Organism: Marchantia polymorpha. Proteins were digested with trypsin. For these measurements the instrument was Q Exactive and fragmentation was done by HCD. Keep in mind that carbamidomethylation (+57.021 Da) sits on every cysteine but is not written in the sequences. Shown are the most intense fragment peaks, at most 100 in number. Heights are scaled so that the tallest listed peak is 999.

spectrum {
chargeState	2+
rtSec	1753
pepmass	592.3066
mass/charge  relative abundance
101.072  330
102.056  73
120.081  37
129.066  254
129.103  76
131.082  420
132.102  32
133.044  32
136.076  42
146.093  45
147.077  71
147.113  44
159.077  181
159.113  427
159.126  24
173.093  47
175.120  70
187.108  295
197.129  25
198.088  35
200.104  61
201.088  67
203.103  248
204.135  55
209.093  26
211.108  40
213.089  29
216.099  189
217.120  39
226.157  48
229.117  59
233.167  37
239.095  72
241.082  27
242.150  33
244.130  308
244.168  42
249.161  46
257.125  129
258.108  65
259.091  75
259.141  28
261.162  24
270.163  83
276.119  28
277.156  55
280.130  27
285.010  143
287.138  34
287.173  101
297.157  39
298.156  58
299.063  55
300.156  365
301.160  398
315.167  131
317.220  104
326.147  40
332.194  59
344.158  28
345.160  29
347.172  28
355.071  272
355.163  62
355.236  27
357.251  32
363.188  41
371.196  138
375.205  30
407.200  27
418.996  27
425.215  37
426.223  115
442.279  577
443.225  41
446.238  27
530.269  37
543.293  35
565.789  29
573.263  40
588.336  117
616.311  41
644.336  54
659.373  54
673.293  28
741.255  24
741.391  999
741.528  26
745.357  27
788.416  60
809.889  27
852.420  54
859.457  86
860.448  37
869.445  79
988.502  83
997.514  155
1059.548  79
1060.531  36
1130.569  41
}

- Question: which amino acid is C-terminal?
  Arginine, symbol R.

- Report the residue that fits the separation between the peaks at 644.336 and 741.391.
  The distance between the peaks is 97.055, which fits the residue mass of proline (P), 97.053.

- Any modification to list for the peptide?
  No modification to report.

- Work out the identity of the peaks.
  {"175.120": "y_1", "442.279": "y_4", "644.336": "y_6", "741.391": "y_7", "371.196": "y_7++", "869.445": "y_8", "997.514": "y_10", "187.108": "b_2", "244.130": "b_3", "315.167": "b_4", "443.225": "b_5", "852.420": "y_8-NH3", "426.223": "y_8-H2O++", "297.157": "b_4-H2O", "425.215": "b_5-H2O", "159.113": "a_2", "287.173": "a_4", "257.125": "GAQ internal", "101.072": "imm(Q)"}

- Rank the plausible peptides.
  SVGAQPSDPVAR, 99%

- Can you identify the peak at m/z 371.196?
  The ion observed at m/z 371.196 is y_7++. It represents the last 7 residues (PSDPVAR), charge 2+.

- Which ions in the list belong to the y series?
  y1, y4, y6, y7, y8 and y10.